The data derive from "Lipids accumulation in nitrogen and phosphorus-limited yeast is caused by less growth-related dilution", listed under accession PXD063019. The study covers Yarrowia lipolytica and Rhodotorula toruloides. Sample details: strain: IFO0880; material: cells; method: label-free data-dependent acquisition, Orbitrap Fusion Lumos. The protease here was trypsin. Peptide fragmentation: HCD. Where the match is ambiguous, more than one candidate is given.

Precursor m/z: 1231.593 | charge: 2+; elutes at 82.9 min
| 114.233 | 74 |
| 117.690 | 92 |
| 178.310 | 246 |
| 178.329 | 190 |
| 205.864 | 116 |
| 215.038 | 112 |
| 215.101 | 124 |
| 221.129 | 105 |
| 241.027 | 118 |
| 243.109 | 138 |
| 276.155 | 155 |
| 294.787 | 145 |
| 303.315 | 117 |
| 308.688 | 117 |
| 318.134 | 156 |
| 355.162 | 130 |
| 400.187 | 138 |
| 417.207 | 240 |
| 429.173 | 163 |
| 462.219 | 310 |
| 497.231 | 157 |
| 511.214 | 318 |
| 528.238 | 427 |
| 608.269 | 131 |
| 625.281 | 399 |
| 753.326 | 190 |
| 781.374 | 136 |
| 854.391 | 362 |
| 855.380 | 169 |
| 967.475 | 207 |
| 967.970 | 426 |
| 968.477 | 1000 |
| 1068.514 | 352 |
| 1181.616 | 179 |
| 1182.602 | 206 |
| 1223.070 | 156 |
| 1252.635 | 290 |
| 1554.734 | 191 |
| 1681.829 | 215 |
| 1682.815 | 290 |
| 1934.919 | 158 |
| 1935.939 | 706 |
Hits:
- VDANQPGVQDWALTLTQYGEEK	almost certain
Monoisotopic mass: 2461.1761 Da
Matched intensity: 51%
Backbone bonds with an ion: 12 of 21
Source protein: Imidazole glycerol phosphate synthase hisHF (FGENESH: predicted gene_1.639, A0A0K3C7J2)
Observed mass: 2461.171 Da
Residues the ladder does not order: V1-D2, A3-N4, P6-V8, Q9-W11, T16-Q17, G19-E20, E21-K22
Interpreted peaks:
| 114.233 | 74 | ?
| 117.690 | 92 | ?
| 178.310 | 246 | ?
| 178.329 | 190 | ?
| 205.864 | 116 | ?
| 215.038 | 112 | ?
| 215.101 | 124 | b2
| 221.129 | 105 | ?
| 241.027 | 118 | ?
| 243.109 | 138 | int. NQ
| 276.155 | 155 | y2
| 294.787 | 145 | ?
| 303.315 | 117 | ?
| 308.688 | 117 | ?
| 318.134 | 156 | ?
| 355.162 | 130 | ?
| 400.187 | 138 | b4
| 417.207 | 240 | ?
| 429.173 | 163 | int. DANQ
| 462.219 | 310 | y4
| 497.231 | 157 | int. PGVQD
| 511.214 | 318 | b5-NH3
| 528.238 | 427 | b5
| 608.269 | 131 | b6-NH3
| 625.281 | 399 | y5
| 753.326 | 190 | ?
| 781.374 | 136 | b8
| 854.391 | 362 | y7
| 855.380 | 169 | ?
| 967.475 | 207 | y8
| 967.970 | 426 | y17++
| 968.477 | 1000 | ?
| 1068.514 | 352 | y9
| 1181.616 | 179 | y10
| 1182.602 | 206 | ?
| 1223.070 | 156 | precursor-NH3++
| 1252.635 | 290 | y11
| 1554.734 | 191 | ?
| 1681.829 | 215 | y14
| 1682.815 | 290 | ?
| 1934.919 | 158 | y17
| 1935.939 | 706 | ?